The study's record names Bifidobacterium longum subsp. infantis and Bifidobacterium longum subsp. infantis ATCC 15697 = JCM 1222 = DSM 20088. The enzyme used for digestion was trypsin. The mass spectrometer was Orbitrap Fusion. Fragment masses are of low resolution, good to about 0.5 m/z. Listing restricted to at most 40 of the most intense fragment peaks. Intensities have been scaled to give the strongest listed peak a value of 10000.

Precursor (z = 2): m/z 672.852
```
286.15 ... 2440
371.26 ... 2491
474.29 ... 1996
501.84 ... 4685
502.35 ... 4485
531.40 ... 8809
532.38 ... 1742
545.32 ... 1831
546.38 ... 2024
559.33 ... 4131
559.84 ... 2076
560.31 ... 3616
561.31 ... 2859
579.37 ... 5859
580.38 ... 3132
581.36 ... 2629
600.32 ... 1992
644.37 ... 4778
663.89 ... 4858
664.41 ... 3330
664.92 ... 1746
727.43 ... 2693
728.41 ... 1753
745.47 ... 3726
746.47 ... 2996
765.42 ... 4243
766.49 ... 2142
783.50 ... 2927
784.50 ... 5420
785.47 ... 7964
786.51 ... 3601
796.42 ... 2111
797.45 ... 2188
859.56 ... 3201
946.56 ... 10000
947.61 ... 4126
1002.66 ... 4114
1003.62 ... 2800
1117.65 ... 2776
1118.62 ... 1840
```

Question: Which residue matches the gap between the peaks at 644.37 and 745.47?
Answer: The gap equals 101.10 and corresponds to threonine (T), which has a residue mass of 101.05.

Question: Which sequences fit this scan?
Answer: LGDISNTIGDIAR
Confidence: probable
Close rivals: -

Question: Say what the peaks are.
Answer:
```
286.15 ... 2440 b3
371.26 ... 2491 a4
474.29 ... 1996 y4
501.84 ... 4685 none
502.35 ... 4485 none
531.40 ... 8809 y5
532.38 ... 1742 y5 13C
545.32 ... 1831 none
546.38 ... 2024 none
559.33 ... 4131 none
559.84 ... 2076 none
560.31 ... 3616 none
561.31 ... 2859 none
579.37 ... 5859 none
580.38 ... 3132 none
581.36 ... 2629 none
600.32 ... 1992 b6
644.37 ... 4778 y6
663.89 ... 4858 precursor-H2O++
664.41 ... 3330 none
664.92 ... 1746 none
727.43 ... 2693 y7-H2O
728.41 ... 1753 none
745.47 ... 3726 y7
746.47 ... 2996 none
765.42 ... 4243 none
766.49 ... 2142 none
783.50 ... 2927 none
784.50 ... 5420 none
785.47 ... 7964 none
786.51 ... 3601 none
796.42 ... 2111 b8-H2O
797.45 ... 2188 b8-NH3
859.56 ... 3201 y8
946.56 ... 10000 y9
947.61 ... 4126 y9 13C
1002.66 ... 4114 none
1003.62 ... 2800 none
1117.65 ... 2776 none
1118.62 ... 1840 none
```